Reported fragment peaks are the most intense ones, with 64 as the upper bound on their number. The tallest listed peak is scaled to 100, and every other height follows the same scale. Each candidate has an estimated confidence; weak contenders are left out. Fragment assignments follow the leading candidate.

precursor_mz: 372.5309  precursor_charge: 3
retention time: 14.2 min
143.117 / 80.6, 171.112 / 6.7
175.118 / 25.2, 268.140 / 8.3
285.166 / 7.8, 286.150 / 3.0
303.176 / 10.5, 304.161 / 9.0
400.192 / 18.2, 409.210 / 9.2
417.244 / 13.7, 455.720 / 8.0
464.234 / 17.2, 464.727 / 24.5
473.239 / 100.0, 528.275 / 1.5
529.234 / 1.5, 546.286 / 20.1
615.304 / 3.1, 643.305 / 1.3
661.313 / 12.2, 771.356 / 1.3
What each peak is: 143.117 = a(2), 171.112 = b(2), 175.118 = y(1), 285.166 = int. QR, 286.150 = y(2)-H2O, 304.161 = y(2), 400.192 = int. QRD, 409.210 = y(6)²⁺, 417.244 = y(3), 464.234 = y(7)-H2O²⁺, 464.727 = y(7)-NH3²⁺, 473.239 = y(7)²⁺, 528.275 = y(4)-H2O, 529.234 = int. QRDE, 546.286 = y(4), 643.305 = y(5)-H2O, 661.313 = y(5)
Proposed peptide: GIQRDEIER
Probability correct: 0.99
Chemical formula: C45H78N16O17
Monoisotopic mass: 1114.5731 Da
Error: -2.0 ppm
Explained intensity: 92%
Backbone bonds with an ion: 7 of 8
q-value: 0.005
Stretches of unproven order: G1-I2

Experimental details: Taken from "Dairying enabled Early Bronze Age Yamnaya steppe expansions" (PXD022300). Recorded for this sample: organism: Homo sapiens; material: dental calculus (ancient). Protein cleavage by trypsin. The experiment used Q Exactive HF as its mass spectrometer.